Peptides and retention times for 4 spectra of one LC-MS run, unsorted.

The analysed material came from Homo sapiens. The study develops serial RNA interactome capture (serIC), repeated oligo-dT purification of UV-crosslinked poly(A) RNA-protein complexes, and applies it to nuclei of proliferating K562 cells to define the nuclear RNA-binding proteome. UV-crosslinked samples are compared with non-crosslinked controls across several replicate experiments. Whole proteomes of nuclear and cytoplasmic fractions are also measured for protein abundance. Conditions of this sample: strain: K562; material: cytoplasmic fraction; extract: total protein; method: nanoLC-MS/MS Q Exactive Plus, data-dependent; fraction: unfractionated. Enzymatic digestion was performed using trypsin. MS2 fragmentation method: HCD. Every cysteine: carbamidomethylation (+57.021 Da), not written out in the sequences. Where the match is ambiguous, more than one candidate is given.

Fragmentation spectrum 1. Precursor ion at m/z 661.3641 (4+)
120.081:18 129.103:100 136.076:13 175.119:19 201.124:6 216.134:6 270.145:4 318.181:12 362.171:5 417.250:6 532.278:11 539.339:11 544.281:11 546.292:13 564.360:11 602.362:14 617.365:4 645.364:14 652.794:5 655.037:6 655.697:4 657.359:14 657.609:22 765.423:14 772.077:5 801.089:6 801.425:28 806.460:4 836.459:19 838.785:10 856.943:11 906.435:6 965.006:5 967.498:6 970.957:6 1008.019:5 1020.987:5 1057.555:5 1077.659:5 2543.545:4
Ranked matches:
- KISTVVSSKEVNKFQMAYSNLLR, probability 99%
Interpreted peaks: 120.081 is F immonium, 136.076 is Y immonium, 175.119 is y1, 602.362 is y5, 765.423 is y6, 772.077 is y20^3, 801.089 is y21^3, 836.459 is y7, 838.785 is y22^3, 856.943 is y14^2, 967.498 is y8, 1008.019 is y17^2, 1057.555 is y18^2
Elution time: 99.5 minutes

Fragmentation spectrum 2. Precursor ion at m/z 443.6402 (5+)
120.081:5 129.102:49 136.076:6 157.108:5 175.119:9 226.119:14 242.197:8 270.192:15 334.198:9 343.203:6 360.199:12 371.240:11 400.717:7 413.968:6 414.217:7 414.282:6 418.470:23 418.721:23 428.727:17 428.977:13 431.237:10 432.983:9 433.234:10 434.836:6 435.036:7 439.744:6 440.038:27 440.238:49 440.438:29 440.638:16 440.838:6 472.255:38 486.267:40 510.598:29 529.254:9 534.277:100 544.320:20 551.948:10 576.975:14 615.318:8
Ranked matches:
- RITDKADTNRDRIDIANAR, probability 99%
Interpreted peaks: 157.108 is y1-H2O, 175.119 is y1, 242.197 is a2, 270.192 is b2, 334.198 is b6-H2O^2, 343.203 is b6^2, 360.199 is y3, 371.240 is b3, 400.717 is b7^2, 431.237 is y4, 440.038 is precursor-H2O^5, 440.238 is precursor-NH3^5, 440.438 is precursor-NH3^5 isotope, 440.638 is precursor-NH3^5 2nd isotope, 440.838 is precursor-NH3^5 3rd isotope, 472.255 is y12^3, 486.267 is b4, 510.598 is y13^3, 534.277 is y14^3, 544.320 is y5, 576.975 is y15^3, 615.318 is y16^3
Elution time: 24.8 minutes

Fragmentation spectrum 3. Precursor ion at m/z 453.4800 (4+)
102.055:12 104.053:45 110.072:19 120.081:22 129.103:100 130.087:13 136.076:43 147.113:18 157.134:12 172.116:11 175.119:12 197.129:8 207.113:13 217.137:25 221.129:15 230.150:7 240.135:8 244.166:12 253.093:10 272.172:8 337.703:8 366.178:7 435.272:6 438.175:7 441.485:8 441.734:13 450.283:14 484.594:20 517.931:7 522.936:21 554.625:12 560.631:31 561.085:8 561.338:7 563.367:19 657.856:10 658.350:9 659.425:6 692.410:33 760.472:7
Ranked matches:
- MLDHEYTTKEIFRK, probability 90%
Interpreted peaks: 102.055 is E immonium, 104.053 is M immonium, 110.072 is H immonium, 120.081 is F immonium, 129.103 is y1-H2O, 130.087 is y1-NH3, 136.076 is Y immonium, 147.113 is y1, 217.137 is a2, 230.150 is TK internal, 253.093 is DH internal, 337.703 is y5-H2O^2, 366.178 is LDH internal, 450.283 is y3, 484.594 is y11^3, 522.936 is y12^3, 560.631 is y13^3, 563.367 is y4, 657.856 is y10^2, 692.410 is y5
Elution time: 41.7 minutes

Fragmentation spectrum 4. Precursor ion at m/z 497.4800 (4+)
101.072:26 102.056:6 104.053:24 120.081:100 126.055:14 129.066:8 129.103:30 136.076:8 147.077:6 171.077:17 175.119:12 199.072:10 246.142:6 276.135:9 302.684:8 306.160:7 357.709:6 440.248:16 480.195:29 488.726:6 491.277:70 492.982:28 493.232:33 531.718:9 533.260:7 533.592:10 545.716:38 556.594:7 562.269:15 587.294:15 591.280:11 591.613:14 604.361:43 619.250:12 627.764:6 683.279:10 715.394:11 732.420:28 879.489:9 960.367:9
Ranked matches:
- QSSSSRDDNMFQIGKMR, probability 90%
Interpreted peaks: 101.072 is a1, 104.053 is M immonium, 120.081 is F immonium, 175.119 is y1, 199.072 is b2-NH3, 246.142 is y4^2, 276.135 is FQ internal, 302.684 is y5^2, 306.160 is y2, 440.248 is y7^2, 480.195 is b9-H2O^2, 491.277 is y4, 492.982 is precursor-H2O^4, 493.232 is precursor-NH3^4, 533.260 is y13^3, 533.592 is y13^3 isotope, 545.716 is b10-H2O^2, 562.269 is y14^3, 591.280 is y15^3, 591.613 is y15^3 isotope, 604.361 is y5, 619.250 is b11-H2O^2, 683.279 is b12-H2O^2, 715.394 is y6-NH3, 732.420 is y6, 879.489 is y7, 960.367 is b9-NH3
Elution time: 52.5 minutes